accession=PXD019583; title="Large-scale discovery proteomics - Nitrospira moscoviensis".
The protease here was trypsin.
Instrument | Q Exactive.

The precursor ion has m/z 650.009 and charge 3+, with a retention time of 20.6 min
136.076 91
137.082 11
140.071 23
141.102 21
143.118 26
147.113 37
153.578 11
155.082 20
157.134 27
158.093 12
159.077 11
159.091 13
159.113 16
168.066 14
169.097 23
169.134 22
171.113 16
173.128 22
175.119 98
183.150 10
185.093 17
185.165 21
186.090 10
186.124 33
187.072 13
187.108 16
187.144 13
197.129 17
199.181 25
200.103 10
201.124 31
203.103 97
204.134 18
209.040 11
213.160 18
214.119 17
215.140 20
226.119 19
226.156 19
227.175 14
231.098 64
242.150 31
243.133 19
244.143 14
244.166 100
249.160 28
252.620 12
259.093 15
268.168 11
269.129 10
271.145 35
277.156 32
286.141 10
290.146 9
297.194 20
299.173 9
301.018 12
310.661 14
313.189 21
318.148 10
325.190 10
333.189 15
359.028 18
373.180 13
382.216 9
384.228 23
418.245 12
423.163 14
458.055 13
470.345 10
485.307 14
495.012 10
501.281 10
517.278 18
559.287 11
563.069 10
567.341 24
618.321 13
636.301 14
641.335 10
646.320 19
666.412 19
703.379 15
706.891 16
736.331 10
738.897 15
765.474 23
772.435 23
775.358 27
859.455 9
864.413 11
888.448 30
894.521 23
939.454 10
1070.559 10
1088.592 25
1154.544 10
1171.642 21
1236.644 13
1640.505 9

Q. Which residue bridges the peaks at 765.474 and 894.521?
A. Here the gap is 129.047, a match for glutamate (E) with its residue mass of 129.043.

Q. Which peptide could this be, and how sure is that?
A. TEAGLAAVM[+15.9949]GHEVVHALAR
Confidence in the match: 0.99

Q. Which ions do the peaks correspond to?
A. 158.093 = y1-NH3; 175.119 = y1; 203.103 = a2; 231.098 = b2; 242.150 = int(AGL); 313.189 = int(AGLA); 318.148 = int(AVM[+15.9949]); 325.190 = y6-NH3++; 567.341 = y5; 618.321 = y11++; 666.412 = y6; 703.379 = y13++; 706.891 = y14-CH4SO++; 738.897 = y14++; 765.474 = y7; 859.455 = y17++; 894.521 = y8; 1088.592 = y10; 1171.642 = y11-CH4SO